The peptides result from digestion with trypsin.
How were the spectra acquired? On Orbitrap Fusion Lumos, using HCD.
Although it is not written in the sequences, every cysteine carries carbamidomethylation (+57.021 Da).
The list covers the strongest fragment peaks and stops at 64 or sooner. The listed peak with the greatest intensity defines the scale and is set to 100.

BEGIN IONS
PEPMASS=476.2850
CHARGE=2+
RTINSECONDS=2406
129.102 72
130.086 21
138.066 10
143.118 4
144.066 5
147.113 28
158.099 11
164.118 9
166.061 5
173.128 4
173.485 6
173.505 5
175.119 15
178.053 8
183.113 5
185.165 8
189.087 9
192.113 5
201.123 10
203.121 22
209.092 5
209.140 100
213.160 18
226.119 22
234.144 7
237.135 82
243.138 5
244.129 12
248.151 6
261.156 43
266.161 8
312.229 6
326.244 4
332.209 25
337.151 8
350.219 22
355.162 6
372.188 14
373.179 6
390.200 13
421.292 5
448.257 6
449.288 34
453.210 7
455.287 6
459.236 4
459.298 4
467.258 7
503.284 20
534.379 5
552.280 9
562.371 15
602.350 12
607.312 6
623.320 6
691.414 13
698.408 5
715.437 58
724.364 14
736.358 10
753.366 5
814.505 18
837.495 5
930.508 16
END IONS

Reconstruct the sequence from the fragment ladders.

For precursor m/z 476.2850 and charge 2+: neutral mass 950.555 Da.

Here is the y series, read from the C-terminus and starting from water plus a proton (19.018):
y1 147.113: +128.095 = K
y2 261.156: +114.043 = N
y3 390.200: +129.044 = E
y4 503.284: +113.084 = L/I
y5 602.350: +99.066 = V
y6 715.437: +113.087 = L/I
y7 814.505: +99.068 = V
What is left from the last y ion to MH+: 137.06 = H

b series | from N-terminus | start H+ (1.007):
b2 237.135: +236.128 = possibly H + V (order not shown)
b3 350.219: +113.084 = L/I
b4 449.288: +99.069 = V
b5 562.371: +113.083 = L/I
b6 691.414: +129.043 = E
Step from the last b ion to MH+ less water: 242.14 = possibly E + L/I, or K + N (order not shown)

The peptide matched here is HVLVIENK; its mass is calculated as 950.555 Da. The steps do not tell L from I, so the letters chosen there are not shown by the ladders.

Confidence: almost certain, 99%
Assigned peaks: 209.140 (a2); 237.135 (b2); 129.102 (y1-H2O); 715.437 (y6); 261.156 (y2); 449.288 (b4); 147.113 (y1); 332.209 (b3-H2O); 350.219 (b3); 130.086 (y1-NH3); 503.284 (y4); 213.160 (int(VL)); 814.505 (y7); 562.371 (b5); 372.188 (y3-H2O); 691.414 (b6); 390.200 (y3); 602.350 (y5); 244.129 (y2-NH3); 185.165 (int(VL-CO)); 455.287 (int(LVIE)); 312.229 (int(VLV)); 243.138 (y4-H2O++); 698.408 (y6-NH3); 421.292 (a4); 534.379 (a5); 326.244 (int(LVI))